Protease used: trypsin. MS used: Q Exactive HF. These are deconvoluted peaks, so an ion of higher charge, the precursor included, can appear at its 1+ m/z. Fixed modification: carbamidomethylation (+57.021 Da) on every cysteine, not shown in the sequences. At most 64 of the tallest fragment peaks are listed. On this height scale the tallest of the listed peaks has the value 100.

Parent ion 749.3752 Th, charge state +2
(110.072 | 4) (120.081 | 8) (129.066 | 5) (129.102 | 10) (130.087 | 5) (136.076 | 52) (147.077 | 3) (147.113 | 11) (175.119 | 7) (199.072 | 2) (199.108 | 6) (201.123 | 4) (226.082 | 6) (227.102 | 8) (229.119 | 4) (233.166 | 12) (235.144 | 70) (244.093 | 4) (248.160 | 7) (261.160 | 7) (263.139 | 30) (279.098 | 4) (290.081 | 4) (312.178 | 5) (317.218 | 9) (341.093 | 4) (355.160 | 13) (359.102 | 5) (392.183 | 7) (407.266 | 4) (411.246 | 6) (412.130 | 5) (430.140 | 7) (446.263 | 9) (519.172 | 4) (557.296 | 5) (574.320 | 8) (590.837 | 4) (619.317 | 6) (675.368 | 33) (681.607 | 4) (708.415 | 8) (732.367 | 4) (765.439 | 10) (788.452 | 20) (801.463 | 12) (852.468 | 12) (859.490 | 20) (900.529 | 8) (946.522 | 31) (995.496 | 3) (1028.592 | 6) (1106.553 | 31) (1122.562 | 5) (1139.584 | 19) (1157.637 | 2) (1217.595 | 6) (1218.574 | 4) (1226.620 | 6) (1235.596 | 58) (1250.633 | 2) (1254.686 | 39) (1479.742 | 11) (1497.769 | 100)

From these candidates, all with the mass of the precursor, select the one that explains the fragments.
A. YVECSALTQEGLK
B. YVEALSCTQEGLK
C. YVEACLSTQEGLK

Answer A: YVECSALTQEGLK. Ion types: b and y; matched: 12 for A, 9 for B and 9 for C.

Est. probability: 90%
Fragment annotation: a2 235.144, y11 1235.596, immonium Y 136.076, y6 675.368, y10 1106.553, y9 946.522, b2 263.139, y7 788.452, y8 859.490, y1 147.113, y1-H2O 129.102, y4 446.263, y3 317.218, y5 574.320, b3 392.183, y11-H2O 1217.595, y5-NH3 557.296, y1-NH3 130.087, internal VE-CO 201.123, internal EC 290.081, y11-NH3 1218.574, internal VE 229.119